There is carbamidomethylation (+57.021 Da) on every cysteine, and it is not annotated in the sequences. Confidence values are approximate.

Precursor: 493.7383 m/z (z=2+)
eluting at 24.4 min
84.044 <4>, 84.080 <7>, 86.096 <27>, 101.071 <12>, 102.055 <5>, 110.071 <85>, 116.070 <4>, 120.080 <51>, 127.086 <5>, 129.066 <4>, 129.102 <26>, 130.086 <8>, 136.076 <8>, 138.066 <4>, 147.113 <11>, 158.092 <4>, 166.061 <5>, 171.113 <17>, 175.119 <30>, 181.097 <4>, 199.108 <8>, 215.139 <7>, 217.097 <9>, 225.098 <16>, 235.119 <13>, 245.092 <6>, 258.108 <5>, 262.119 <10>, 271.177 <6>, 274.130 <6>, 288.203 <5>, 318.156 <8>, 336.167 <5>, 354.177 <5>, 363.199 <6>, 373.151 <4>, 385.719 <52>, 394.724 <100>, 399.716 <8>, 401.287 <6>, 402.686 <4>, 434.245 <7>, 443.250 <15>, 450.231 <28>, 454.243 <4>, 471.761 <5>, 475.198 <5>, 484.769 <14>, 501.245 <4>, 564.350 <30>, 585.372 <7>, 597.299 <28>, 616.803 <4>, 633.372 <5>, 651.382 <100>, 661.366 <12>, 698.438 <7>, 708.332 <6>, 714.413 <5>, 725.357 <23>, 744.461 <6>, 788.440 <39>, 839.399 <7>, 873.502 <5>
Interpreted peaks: y(1) +R = 175.12; y(3) +TS = 363.20; y(4) +S = 450.23; y(5) +F = 597.30; y(6) +Q = 725.36; y(7) +N = 839.40; b(2) +FN = 262.12; y(1)-NH3 = 158.09; y(6)-NH3 = 708.33; y(6)-H2O++ = 354.18; b(2)-NH3 = 245.09; b(3)-NH3 = 373.15; imm Q-NH3 = 84.04; imm Q = 101.07; imm F = 120.08
Leading candidate: FNQFSTSR [firm]
Monoisotopic mass: 985.4617 Da
Explained intensity: 23%
Bonds covered: 6 of 7
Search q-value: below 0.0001
From protein: Na(+)-translocating NADH-quinone reductase subunit A (nqrA, A0A2M8TJM8)
Protein's organism: Prevotella intermedia
Observed mass: 985.462 Da
Another precursor seems to contribute: TPHSYILR (2+), giving b(2) = 199.11; y(2) = 288.20; b(3) = 336.17; y(3) = 401.29; y(4) = 564.35; y(5) = 651.38; y(6) = 788.44

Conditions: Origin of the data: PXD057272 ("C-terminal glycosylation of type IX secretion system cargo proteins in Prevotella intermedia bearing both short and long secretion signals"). Origin (species): Prevotella intermedia ATCC 25611 = DSM 20706. Conditions of this sample: strain: ATCC 25611; medium: brain-heart infusion and tryptic soy broth with hemin, vitamin K and cysteine; time: 24 h growth. Protease for the digest: trypsin. Instrument used: Orbitrap Fusion Lumos.